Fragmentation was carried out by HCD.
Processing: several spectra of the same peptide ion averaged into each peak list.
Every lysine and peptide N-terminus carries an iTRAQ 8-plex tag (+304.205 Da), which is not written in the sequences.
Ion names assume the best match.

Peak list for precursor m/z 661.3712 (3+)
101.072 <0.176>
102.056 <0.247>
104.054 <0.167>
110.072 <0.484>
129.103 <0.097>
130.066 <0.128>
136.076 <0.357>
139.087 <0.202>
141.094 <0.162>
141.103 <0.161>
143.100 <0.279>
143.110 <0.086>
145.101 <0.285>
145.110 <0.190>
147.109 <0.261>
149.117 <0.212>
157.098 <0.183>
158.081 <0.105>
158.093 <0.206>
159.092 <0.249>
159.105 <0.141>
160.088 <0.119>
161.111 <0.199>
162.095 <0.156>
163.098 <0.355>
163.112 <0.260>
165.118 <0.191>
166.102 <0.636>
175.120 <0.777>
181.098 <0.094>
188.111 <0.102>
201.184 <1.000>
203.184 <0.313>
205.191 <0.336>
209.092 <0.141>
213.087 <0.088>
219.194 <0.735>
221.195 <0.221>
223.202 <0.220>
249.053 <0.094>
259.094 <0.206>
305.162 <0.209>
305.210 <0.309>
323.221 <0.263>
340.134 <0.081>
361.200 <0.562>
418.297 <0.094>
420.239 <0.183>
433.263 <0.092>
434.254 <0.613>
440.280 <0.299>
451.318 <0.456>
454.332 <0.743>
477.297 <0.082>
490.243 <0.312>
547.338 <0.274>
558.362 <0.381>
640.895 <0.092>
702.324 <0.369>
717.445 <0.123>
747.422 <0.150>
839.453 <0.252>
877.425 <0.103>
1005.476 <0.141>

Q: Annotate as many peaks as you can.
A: 175.12 (y1 +R); 361.20 (y2 +W); 181.10 (y2(2+)); 490.24 (y3 +E); 702.32 (y5 +PD); 434.25 (b1 +E); 547.34 (b2 +L); 717.45 (b4 +LG); 640.90 (b6(2+) +MK); 158.09 (y1-NH3); 102.06 (Imm-E); 104.05 (Imm-M); 159.09 (Imm-W); 305.21 (cleaved tag)

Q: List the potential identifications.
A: ELLGMKPDEWR
How sure: almost certain, 99%

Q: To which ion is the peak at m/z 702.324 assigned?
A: m/z 702.324 is y5: the last 5 residues (PDEWR), charge 1+.

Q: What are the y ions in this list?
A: y1, y2, y3 and y5.

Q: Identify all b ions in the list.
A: b1, b2, b4 and b6.

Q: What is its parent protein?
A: Oligopeptide transport ATP-binding protein OppF (oppF, P77737), residues 87 to 97.